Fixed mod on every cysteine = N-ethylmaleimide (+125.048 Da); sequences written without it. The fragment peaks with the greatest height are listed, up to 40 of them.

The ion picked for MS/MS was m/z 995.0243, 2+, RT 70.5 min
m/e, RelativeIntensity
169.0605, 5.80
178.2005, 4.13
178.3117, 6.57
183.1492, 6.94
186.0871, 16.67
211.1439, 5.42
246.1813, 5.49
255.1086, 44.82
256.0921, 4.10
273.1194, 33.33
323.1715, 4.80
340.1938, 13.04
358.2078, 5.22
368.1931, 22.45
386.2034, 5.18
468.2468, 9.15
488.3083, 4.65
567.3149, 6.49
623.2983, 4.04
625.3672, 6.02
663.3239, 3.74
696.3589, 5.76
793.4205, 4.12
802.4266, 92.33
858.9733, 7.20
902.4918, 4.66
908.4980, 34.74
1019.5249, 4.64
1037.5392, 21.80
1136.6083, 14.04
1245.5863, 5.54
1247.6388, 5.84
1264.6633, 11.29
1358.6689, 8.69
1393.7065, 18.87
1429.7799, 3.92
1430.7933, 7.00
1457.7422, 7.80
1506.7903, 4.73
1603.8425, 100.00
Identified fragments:
- 169.0605: b2-NH3
- 183.1492: IP-CO internal
- 186.0871: b2
- 211.1439: IP internal
- 246.1813: y2
- 255.1086: b3-H2O
- 256.0921: b3-NH3
- 273.1194: b3
- 358.2078: a4
- 368.1931: b4-H2O
- 386.2034: b4
- 468.2468: PIEQ internal
- 488.3083: y4
- 567.3149: PIEQV internal
- 625.3672: y5
- 663.3239: PWHEI internal
- 696.3589: PIEQVE internal
- 802.4266: y13++
- 858.9733: y14++
- 902.4918: y15++
- 908.4980: y7
- 1019.5249: y8-H2O
- 1037.5392: y8
- 1136.6083: y9
- 1247.6388: y10-NH3
- 1264.6633: y10
- 1393.7065: y11
- 1506.7903: y12
- 1603.8425: y13
Assignment: GQSIPIEQVEPWHEIVK
Confidence in the match: secure
PTMs: none
Backbone bonds with an ion: 12 of 16
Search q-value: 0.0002
Organism: Rhodotorula toruloides
Precursor neutral mass: 1988.034 Da
Order not shown by the fragments: G1-Q2, P11-W12, E14-I15, V16-K17

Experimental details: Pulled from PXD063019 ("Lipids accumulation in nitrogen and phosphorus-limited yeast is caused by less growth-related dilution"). Organisms in this study: Yarrowia lipolytica and Rhodotorula toruloides. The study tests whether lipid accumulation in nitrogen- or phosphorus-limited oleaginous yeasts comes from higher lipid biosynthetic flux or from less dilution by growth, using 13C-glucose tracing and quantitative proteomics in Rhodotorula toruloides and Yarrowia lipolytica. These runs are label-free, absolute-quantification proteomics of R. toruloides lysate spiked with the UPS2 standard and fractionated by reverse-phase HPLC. The proteins had been digested by trypsin. Fragmentation type: HCD.